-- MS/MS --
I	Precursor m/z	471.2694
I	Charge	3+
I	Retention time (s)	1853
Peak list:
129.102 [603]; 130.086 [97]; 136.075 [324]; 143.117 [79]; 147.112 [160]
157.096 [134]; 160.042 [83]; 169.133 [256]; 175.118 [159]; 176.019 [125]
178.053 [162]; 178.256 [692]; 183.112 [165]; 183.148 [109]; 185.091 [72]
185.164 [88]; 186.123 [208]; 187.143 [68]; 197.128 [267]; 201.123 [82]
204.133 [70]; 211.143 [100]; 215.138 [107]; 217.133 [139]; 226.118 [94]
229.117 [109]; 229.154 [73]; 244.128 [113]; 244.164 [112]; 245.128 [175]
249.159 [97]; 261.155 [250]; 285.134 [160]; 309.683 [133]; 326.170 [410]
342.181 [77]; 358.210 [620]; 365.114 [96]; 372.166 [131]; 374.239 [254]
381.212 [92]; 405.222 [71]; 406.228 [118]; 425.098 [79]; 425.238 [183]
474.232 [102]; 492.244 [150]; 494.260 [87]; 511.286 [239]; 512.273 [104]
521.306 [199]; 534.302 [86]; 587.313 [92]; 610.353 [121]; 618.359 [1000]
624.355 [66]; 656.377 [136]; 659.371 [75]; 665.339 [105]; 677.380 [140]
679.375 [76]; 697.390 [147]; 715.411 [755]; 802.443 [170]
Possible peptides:
#1 GKPVEVSPPFLGGK (confident, 99%)
Intensity explained: 65% | Measured neutral mass: 1410.786 Da | Order taken from the database: G1-K2, P3-E5
Annotation:
m/z 147.11: y1
m/z 204.13: y2
m/z 261.16: y3
m/z 374.24: y4
m/z 521.31: y5
m/z 618.36: y6
m/z 309.68: y6^2
m/z 715.41: y7
m/z 358.21: y7^2
m/z 802.44: y8
m/z 186.12: b2
m/z 511.29: b5
m/z 610.35: b6
m/z 697.39: b7
m/z 129.10: y1-18
m/z 130.09: y1-17
m/z 244.13: y3-17
m/z 183.11: b4-17^2
m/z 494.26: b5-17
m/z 679.38: b7-18
m/z 157.10: int SP-28
m/z 169.13: int PV-28
m/z 185.09: int SP
m/z 197.13: int PV
m/z 201.12: int VE-28
m/z 217.13: int PF-28
m/z 229.12: int VE
m/z 245.13: int PF
m/z 326.17: int PVE
m/z 342.18: int PPF
m/z 381.21: int VSPP
m/z 425.24: int PVEV
m/z 512.27: int PVEVS

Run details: Protease used: trypsin. Acquisition details: instrument Orbitrap Fusion Lumos, fragmentation HCD.